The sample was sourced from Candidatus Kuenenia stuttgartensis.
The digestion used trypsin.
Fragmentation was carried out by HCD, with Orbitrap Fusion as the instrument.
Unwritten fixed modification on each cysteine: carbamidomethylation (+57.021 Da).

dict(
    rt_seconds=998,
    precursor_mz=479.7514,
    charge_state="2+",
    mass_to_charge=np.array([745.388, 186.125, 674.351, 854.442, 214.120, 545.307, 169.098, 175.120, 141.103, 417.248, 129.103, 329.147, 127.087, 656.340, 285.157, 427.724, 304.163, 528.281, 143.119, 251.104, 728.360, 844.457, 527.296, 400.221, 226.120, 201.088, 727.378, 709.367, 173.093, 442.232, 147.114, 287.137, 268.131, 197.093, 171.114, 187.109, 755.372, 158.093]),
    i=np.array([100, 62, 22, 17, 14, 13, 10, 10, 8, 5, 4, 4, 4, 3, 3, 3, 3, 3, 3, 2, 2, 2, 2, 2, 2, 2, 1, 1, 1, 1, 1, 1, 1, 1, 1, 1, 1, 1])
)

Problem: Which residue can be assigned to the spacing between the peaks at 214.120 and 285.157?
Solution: The difference is 71.037, which corresponds to alanine (A), residue mass 71.037.

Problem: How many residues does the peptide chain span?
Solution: A total of 8 residues.

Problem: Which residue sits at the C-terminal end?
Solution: R, arginine.

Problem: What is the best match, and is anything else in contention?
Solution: NVAEQLER (high)

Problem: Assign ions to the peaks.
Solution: [(745.388, "y(6)"), (186.125, "a(2)"), (674.351, "y(5)"), (214.120, "b(2)"), (545.307, "y(4)"), (175.120, "y(1)"), (417.248, "y(3)"), (329.147, "internal-AEQ"), (656.340, "y(5)-H2O"), (285.157, "b(3)"), (304.163, "y(2)"), (528.281, "y(4)-NH3"), (143.119, "internal-VA-CO"), (728.360, "y(6)-NH3"), (844.457, "y(7)"), (527.296, "y(4)-H2O"), (400.221, "y(3)-NH3"), (201.088, "internal-AE"), (727.378, "y(6)-H2O"), (173.093, "internal-AE-CO"), (442.232, "internal-AEQL"), (287.137, "y(2)-NH3"), (268.131, "b(3)-NH3"), (197.093, "b(2)-NH3"), (171.114, "internal-VA"), (158.093, "y(1)-NH3")]

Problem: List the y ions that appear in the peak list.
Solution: y1, y2, y3, y4, y5, y6 and y7.